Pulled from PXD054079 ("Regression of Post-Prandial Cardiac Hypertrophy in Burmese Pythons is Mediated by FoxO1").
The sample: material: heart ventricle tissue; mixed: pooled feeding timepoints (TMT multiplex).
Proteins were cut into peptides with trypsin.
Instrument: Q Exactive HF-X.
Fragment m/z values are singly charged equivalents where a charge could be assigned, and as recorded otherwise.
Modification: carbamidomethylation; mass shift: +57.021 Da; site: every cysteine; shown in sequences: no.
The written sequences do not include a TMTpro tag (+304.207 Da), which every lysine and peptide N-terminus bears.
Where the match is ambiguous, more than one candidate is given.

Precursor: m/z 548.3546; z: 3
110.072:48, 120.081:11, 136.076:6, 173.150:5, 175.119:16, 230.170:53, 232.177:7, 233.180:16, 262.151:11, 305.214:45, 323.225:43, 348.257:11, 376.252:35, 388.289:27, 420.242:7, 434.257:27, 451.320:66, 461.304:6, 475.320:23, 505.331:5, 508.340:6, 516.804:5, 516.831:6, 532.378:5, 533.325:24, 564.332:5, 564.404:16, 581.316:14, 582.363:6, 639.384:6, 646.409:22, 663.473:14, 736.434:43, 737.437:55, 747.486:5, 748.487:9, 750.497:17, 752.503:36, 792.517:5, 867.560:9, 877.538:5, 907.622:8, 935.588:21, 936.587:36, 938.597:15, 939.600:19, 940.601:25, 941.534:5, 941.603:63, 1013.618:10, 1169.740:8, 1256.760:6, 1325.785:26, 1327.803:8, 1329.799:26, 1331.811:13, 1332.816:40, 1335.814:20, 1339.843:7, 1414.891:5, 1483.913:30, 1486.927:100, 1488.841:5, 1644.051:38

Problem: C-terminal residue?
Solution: K (lysine).

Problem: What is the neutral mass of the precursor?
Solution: Mass (neutral) 1642.042 Da, computed as (m/z − 1.00728) × 3.

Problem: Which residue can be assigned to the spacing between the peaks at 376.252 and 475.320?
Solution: The gap amounts to 99.068; the matching residue is valine (V) at residue mass 99.068.

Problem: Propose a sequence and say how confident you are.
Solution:
1. AVKPGMK (0.99)

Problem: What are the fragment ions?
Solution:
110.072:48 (n/a), 120.081:11 (n/a), 136.076:6 (n/a), 173.150:5 (n/a), 175.119:16 (n/a), 230.170:53 (n/a), 232.177:7 (n/a), 233.180:16 (n/a), 262.151:11 (n/a), 305.214:45 (cleaved tag), 323.225:43 (n/a), 348.257:11 (a(1)), 376.252:35 (b(1)), 388.289:27 (n/a), 420.242:7 (n/a), 434.257:27 (n/a), 451.320:66 (y(1)), 461.304:6 (n/a), 475.320:23 (b(2)), 505.331:5 (n/a), 508.340:6 (n/a), 516.804:5 (n/a), 516.831:6 (n/a), 532.378:5 (n/a), 533.325:24 (n/a), 564.332:5 (n/a), 564.404:16 (n/a), 581.316:14 (n/a), 582.363:6 (y(2)), 639.384:6 (y(3)), 646.409:22 (n/a), 663.473:14 (n/a), 736.434:43 (y(4)), 737.437:55 (n/a), 747.486:5 (n/a), 748.487:9 (n/a), 750.497:17 (n/a), 752.503:36 (n/a), 792.517:5 (n/a), 867.560:9 (n/a), 877.538:5 (n/a), 907.622:8 (b(3)), 935.588:21 (n/a), 936.587:36 (n/a), 938.597:15 (n/a), 939.600:19 (n/a), 940.601:25 (n/a), 941.534:5 (n/a), 941.603:63 (n/a), 1013.618:10 (n/a), 1169.740:8 (n/a), 1256.760:6 (n/a), 1325.785:26 (n/a), 1327.803:8 (n/a), 1329.799:26 (n/a), 1331.811:13 (n/a), 1332.816:40 (n/a), 1335.814:20 (n/a), 1339.843:7 (n/a), 1414.891:5 (n/a), 1483.913:30 (n/a), 1486.927:100 (n/a), 1488.841:5 (n/a), 1644.051:38 (n/a)

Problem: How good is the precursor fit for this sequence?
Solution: -0.1 ppm, based on a calculated m/z of 548.3547.

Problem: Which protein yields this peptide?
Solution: Xaa-Pro dipeptidase (PEPD, A0A9F2W7T5), residues 215 to 221.

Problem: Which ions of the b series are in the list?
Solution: b1, b2 and b3.

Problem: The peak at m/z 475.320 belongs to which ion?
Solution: mz=475.320; ion=b(2); description=the first 2 residues (AV), charge 1+